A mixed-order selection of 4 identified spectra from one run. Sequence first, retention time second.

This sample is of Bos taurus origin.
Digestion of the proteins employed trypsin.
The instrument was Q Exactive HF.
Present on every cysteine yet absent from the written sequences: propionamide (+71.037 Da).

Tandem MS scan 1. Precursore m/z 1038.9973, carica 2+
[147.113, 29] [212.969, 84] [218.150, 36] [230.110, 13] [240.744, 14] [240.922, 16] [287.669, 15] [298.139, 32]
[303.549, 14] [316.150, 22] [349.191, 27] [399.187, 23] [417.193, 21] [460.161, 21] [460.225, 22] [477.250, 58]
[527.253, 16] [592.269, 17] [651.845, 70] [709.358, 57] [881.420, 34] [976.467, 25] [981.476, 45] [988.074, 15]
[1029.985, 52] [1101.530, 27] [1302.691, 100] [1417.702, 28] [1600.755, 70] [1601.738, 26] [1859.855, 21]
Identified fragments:
147.113 → y1+ +K
218.150 → y2+ +A
349.191 → y3+ +M
477.250 → y4+ +Q
592.269 → y5+ +D
976.467 → y9+
1302.691 → y12+ +GIR
651.845 → y12++
1417.702 → y13+ +N(deam)
709.358 → y13++
881.420 → y16++ +TQD
981.476 → y18++ +TV
316.150 → b3+ +DTV
417.193 → b4+ +T
1101.530 → b10+
1600.755 → b15+
1859.855 → b17+ +QM
460.225 → y4-NH3+
298.139 → b3-H2O+
399.187 → b4-H2O+
527.253 → b5-H2O+
1029.985 → p-H2O++
Sequence: DTVTQDN(deam)GIRPSSLDQMAK (prob. 0.99)
Retention time: 46.2 min

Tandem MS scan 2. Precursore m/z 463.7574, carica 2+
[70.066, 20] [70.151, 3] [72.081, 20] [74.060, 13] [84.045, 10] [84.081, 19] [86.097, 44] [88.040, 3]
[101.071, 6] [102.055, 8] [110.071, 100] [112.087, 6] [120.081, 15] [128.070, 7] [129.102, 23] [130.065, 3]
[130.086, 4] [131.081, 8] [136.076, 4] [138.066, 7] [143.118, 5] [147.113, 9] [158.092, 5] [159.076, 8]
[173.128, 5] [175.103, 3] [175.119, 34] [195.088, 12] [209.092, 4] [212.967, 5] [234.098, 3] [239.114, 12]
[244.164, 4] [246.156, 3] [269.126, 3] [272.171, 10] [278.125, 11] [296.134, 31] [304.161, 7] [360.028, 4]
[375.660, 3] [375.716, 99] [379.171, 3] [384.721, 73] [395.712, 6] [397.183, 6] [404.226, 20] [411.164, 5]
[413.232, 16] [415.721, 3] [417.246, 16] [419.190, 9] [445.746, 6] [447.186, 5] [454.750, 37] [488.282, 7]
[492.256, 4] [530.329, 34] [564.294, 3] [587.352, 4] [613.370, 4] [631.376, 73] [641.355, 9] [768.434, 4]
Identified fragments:
175.119 → y1+ +R
304.161 → y2+ +E
417.246 → y3+ +L
530.329 → y4+ +L
631.376 → y5+ +T
768.434 → y6+ +H
384.721 → y6++
413.232 → y7++ +G
159.076 → b2+ +TG
296.134 → b3+ +H
397.183 → b4+ +T
158.092 → y1-NH3+
613.370 → y5-H2O+
375.716 → y6-H2O++
404.226 → y7-H2O++
278.125 → b3-H2O+
379.171 → b4-H2O+
492.256 → b5-H2O+
74.060 → a1+
131.081 → a2+
454.750 → p-H2O++
195.088 → internal GH
239.114 → internal HT
84.045 → E-H2O immonium
86.097 → L/I immonium
102.055 → E immonium
110.071 → H immonium
112.087 → R-NH3 immonium
Sequence: TGHTLLER (prob. 0.99)
Retention time: 29.7 min

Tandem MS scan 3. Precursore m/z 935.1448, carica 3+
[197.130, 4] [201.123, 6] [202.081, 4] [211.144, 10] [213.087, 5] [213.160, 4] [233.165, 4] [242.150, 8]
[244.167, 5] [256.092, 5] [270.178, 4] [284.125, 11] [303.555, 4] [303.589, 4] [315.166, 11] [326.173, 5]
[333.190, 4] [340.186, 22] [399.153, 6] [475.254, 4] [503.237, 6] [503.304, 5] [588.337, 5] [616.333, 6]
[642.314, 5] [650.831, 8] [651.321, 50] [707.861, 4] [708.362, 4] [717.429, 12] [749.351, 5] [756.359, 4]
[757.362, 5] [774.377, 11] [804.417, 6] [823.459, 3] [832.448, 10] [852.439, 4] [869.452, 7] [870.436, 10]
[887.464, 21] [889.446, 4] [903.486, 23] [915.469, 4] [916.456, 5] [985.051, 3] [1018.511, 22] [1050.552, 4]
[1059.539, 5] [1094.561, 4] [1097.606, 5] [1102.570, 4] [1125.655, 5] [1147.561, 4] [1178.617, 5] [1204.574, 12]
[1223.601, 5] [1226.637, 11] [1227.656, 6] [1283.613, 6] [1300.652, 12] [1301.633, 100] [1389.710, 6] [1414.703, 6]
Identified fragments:
333.190 → y3+ +TGR
717.429 → y7+
832.448 → y8+ +D
903.486 → y9+ +A
1018.511 → y10+ +N(deam)
1147.561 → y11+ +E
1204.574 → y12+ +G
1301.633 → y13+ +P
651.321 → y13++
1414.703 → y14+ +L
707.861 → y14++
202.081 → b2+ +SN
315.166 → b3+ +L
774.377 → b8+
887.464 → b9+ +I
1097.606 → b11+ +PL
1226.637 → b12+ +E
1389.710 → b13+ +Y
1283.613 → y13-H2O+
642.314 → y13-H2O++
756.359 → b8-H2O+
757.362 → b8-NH3+
869.452 → b9-H2O+
870.436 → b9-NH3+
211.144 → internal IP
213.160 → internal LV
270.178 → internal LVG
284.125 → internal PGE
340.186 → internal PLE
399.153 → internal PGEN(deam)
616.333 → internal PLEYL
708.362 → y14++ isotope
Sequence: SNLVGM(ox)GVIPLEYLPGEN(deam)ADTLGLTGR (prob. 0.99)
Retention time: 81.0 min

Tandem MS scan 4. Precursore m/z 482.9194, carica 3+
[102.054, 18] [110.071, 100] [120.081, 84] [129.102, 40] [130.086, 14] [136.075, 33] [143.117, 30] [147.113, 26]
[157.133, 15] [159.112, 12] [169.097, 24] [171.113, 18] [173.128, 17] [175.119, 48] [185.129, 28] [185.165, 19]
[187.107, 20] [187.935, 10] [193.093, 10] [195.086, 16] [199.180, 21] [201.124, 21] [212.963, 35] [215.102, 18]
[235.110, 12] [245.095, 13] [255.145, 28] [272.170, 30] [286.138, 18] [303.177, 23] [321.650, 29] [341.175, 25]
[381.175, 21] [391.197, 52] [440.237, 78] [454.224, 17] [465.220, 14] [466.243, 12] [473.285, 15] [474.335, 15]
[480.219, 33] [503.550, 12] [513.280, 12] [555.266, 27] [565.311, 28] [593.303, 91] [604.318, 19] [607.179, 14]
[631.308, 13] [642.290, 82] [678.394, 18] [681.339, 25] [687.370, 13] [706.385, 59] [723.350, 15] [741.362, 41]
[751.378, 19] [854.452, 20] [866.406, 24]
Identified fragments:
175.119 → y1+ +R
303.177 → y3+ +GA
440.237 → y4+ +H
555.266 → y5+ +N(deam)
642.290 → y6+ +S
321.650 → y6++
741.362 → y7+ +V
854.452 → y8+ +L
195.086 → b2+ +HG
480.219 → b5+ +LDG
593.303 → b6+ +I
706.385 → b7+ +L
723.350 → y7-H2O+
565.311 → a6+
678.394 → a7+
143.117 → internal GL-CO
159.112 → internal VS-CO
169.097 → internal VS-H2O
171.113 → internal GL
187.107 → internal VS
286.138 → internal GLD
110.071 → H immonium
Sequence: HGLDGILVSN(deam)HGAR (prob. 0.99)
Retention time: 37.9 min